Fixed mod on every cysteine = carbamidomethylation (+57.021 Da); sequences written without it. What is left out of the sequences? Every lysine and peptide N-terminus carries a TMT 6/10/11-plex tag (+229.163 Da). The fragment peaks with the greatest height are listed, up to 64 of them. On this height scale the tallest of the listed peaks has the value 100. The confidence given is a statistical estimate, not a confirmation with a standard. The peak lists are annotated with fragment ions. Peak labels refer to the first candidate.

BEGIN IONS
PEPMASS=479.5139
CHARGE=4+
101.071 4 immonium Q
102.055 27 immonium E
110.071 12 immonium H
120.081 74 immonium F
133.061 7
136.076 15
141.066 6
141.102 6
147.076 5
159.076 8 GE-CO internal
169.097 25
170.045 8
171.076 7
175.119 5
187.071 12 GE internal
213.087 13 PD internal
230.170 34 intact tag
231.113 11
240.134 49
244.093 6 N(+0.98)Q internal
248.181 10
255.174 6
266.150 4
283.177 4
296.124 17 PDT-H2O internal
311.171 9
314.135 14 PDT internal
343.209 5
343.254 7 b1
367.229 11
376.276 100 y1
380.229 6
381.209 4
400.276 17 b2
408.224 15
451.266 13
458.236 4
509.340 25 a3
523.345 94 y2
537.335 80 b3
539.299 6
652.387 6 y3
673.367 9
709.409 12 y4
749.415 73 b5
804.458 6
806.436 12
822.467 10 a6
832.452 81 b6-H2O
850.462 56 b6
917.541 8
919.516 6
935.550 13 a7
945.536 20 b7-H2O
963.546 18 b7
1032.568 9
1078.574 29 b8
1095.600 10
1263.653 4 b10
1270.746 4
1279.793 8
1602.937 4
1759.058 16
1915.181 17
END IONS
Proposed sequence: LGHPDTLN(+0.98)QGEFK, probability 65%; else LGHPDTLNQ(+0.98)GEFK, probability 30%
The doubt is over which residue is modified.
Source protein: Protein S100-A9 (S100A9, P06702)

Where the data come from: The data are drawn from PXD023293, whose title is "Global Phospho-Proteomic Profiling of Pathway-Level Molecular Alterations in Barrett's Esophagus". Derived from Homo sapiens. Experimental condition: material: esophageal biopsy; multiplexed: Barrett's esophagus, paired adjacent normal and non-Barrett's control biopsies. Digestion of the proteins employed trypsin. The peptides were measured on Q Exactive HF-X. Fragment peaks have been charge-reduced to 1+ wherever their charge could be determined.